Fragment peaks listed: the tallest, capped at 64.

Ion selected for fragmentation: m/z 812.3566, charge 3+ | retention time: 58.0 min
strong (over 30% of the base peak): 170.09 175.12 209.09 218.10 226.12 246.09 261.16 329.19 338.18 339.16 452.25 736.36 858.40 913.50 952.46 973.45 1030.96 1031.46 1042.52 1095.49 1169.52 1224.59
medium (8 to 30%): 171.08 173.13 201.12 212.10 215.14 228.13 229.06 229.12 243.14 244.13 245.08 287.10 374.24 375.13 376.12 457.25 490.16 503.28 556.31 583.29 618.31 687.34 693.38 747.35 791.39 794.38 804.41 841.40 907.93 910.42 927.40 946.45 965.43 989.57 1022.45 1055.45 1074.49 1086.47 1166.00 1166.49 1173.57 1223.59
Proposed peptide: NMQ[Deamidated]DMVEDYRNKYEDEINK (0.98)
Modified residues: deamidation on Q3 | Explained intensity: 40% | Protein match: Keratin, type II cytoskeletal 1 (KRT1, P04264) | Species: Homo sapiens | Neutral mass: 2434.048 Da
Assigned peaks:
261.16  y2
374.24  y3
503.28  y4
618.31  y5
747.35  y6
910.42  y7
736.36  y11(2+)
858.40  y13(2+)
907.93  y14(2+)
973.45  y15(2+)
1030.96  y16(2+)
1095.49  y17(2+)
246.09  b2
375.13  b3
490.16  b4
243.14  y2-H2O
244.13  y2-NH3
1022.45  y16-NH3(2+)
1086.47  y17-H2O(2+)
229.06  b2-NH3
218.10  a2
376.12  int. MQ[Deamidated]D
1031.46  y16(2+) iso1

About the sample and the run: The analysed material came from Homo sapiens. The sample: material: healthy skin; clinical group: healthy volunteer. The digest was prepared with trypsin. Instrument: Q Exactive; fragmentation: HCD.